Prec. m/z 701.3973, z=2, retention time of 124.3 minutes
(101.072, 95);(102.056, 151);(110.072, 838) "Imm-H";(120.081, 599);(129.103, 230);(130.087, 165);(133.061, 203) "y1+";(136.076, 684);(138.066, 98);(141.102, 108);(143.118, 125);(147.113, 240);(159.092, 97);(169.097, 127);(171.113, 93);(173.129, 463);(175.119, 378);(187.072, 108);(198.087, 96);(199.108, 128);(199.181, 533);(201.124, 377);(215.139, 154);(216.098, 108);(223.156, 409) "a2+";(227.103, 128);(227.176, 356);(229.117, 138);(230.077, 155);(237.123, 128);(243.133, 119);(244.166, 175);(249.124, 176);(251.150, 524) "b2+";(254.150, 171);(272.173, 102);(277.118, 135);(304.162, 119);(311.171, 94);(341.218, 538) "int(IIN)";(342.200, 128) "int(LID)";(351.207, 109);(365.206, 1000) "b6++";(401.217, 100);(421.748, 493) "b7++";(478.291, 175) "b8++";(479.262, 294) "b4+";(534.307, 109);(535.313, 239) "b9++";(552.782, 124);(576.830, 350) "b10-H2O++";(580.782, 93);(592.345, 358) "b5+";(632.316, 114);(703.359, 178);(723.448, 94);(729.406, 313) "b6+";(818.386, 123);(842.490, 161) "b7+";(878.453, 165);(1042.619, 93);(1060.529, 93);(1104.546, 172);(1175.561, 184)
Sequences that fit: {"HLIDLHIINTVN": 0.99}
Modified residues: none
Chemical formula: C63H104N18O18
Calculated mass: 1400.7776 Da
Matched intensity: 40%
Bonds covered: 8 of 11
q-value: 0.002
From protein: Putative phospholipase B-like 1 (Y37D8A.2, Q9XWV2)
Protein's organism: Caenorhabditis elegans
Peptide ends: one end was not made by the enzyme

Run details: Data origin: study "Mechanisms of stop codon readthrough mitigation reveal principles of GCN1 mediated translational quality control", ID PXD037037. Species in the dataset: Caenorhabditis elegans and Homo sapiens. Proteins were subjected to digestion with trypsin. The peptide ions were fragmented by HCD; the mass spectrometer was Q Exactive HF.